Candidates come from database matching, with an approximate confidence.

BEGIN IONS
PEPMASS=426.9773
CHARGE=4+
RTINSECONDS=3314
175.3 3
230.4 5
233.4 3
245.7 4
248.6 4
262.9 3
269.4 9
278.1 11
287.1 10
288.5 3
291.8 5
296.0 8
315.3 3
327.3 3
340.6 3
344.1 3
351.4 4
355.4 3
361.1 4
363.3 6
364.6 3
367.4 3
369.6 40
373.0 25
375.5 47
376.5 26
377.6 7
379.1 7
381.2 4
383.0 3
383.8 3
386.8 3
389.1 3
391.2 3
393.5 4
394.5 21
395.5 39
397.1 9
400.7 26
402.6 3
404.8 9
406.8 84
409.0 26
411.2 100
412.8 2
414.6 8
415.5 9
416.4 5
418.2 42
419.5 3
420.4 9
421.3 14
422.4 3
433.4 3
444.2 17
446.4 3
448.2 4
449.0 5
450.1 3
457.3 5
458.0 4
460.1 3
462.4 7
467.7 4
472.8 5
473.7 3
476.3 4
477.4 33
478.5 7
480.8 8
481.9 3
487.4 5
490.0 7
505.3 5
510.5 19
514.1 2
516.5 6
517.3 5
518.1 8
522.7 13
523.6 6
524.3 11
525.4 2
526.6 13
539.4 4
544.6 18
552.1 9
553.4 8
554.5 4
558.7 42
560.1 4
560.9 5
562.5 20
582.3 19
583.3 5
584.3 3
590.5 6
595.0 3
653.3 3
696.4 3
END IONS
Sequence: HC(+57.02)M(+15.99)HPLSVHLTK(+229.16) (confidence 95%)
Molecular formula: C71[13C]4H122N21[15N]O19S2; Matched intensity: 20%; Bond coverage: 6 of 11; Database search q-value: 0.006; Neutral mass: 1703.880 Da; Stretches of unproven order: H1-M3, P5-L6, S7-H9
Annotation:
375.5,y8 3+
558.7,b9 2+
477.4,y2
562.5,y8 2+
582.3,b4
444.2,b11 3+
421.3,y9 3+
397.1,b6 2+
478.5,y2 isotope
590.5,y3
583.3,b4 isotope

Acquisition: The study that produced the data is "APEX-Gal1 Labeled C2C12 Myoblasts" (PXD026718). The material is from Mus musculus. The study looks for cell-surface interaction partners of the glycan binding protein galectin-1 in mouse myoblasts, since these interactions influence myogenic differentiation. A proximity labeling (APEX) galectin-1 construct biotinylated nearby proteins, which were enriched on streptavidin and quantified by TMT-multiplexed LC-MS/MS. The sample: strain: C2C12; material: myoblast cells; treatment: APEX-galectin-1 proximity labeling; extract: streptavidin enrichment of biotinylated proteins. Proteins were cut into peptides with trypsin. Recorded with CID fragmentation (instrument: Orbitrap Fusion). Fragment masses are of low resolution, good to about 0.5 m/z.